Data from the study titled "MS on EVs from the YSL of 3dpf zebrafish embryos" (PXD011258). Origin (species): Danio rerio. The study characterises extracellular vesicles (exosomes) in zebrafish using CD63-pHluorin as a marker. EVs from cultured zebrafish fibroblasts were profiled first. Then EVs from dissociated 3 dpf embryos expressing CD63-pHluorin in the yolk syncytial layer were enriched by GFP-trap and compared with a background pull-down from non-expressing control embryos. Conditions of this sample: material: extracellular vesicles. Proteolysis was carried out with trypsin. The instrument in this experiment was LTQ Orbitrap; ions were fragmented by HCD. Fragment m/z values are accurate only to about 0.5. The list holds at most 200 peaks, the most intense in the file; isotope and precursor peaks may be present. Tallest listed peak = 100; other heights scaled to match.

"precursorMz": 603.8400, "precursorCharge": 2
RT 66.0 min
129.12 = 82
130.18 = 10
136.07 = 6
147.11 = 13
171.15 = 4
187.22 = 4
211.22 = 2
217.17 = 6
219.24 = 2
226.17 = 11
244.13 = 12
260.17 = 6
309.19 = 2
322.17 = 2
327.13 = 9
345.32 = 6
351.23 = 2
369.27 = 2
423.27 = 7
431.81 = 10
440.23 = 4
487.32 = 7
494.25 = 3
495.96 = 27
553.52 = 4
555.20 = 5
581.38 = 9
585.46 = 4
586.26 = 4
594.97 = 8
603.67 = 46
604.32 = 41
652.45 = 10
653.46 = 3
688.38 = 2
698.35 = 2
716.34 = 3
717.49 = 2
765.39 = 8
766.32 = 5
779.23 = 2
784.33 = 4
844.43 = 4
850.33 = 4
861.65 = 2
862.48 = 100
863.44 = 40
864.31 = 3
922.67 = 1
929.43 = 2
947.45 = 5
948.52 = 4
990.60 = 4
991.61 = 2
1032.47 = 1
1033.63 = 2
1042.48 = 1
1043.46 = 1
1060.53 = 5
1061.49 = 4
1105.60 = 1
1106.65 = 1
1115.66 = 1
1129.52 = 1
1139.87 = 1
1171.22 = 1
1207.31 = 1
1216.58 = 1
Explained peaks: y1 +K (147.11); y2 +L (260.17); y3 +Y (423.27); y4 +A (494.25); y5 +S (581.38); y6 +A (652.45); y7 +L (765.39); y8 +P (862.48); y8^2 (431.81); y9 +K (990.60); y9^2 (495.96); y10^2 +D (553.52); b2 +TD (217.17); b3 +K (345.32); b5 +PL (555.20); b8 +ASA (784.33); b9 +Y (947.45); b10 +L (1060.53); y1-H2O (129.12); y8-H2O (844.43); b3-H2O (327.13); p-H2O^2 (594.97); imm. Y (136.07); y6 iso1 (653.46); y8 iso1 (863.44); b9 iso1 (948.52); y9 iso1 (991.61); b10 iso1 (1061.49)
Call: TDKPLASAYLK
Probability correct: 0.99
Not ruled out: n/a
Molecular formula: C55H91N13O17
Calculated monoisotopic mass: 1205.6656 Da
Matched intensity: 67%
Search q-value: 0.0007
Measured neutral mass: 1205.665 Da
Specificity: one end was not made by the enzyme